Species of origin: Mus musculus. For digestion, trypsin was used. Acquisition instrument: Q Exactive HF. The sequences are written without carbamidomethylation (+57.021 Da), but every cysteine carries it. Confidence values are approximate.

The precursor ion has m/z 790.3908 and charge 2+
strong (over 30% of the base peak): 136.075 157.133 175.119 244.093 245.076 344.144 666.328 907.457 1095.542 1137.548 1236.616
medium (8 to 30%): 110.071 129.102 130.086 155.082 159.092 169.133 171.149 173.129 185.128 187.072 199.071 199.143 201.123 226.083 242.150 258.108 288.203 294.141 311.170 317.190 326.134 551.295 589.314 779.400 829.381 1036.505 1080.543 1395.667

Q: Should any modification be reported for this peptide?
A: None.

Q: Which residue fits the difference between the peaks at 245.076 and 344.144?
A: The observed gap, 99.068, agrees with the residue mass of valine (V), 99.068.

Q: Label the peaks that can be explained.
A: 175.12 [y1 +R]; 317.19 [y3 +AA]; 551.30 [y5 +FS]; 666.33 [y6 +D]; 779.40 [y7 +I]; 907.46 [y8 +Q]; 1036.51 [y9 +E]; 1137.55 [y10 +T]; 1236.62 [y11 +V]; 245.08 [b2 +ED]; 344.14 [b3 +V]; 326.13 [b3-H2O]; 171.15 [int(VV-CO)]; 173.13 [int(VT-CO)]; 199.14 [int(VV)]; 201.12 [int(VT)]; 242.15 [int(QI)]; 258.11 [int(EQ)]

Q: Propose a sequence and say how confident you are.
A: EDVVTEQIDFSAAR
Assignment confidence: highly likely
Competing matches: none found

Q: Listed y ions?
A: y1, y3, y5, y6, y7, y8, y9, y10 and y11.

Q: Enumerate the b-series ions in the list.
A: b2 and b3.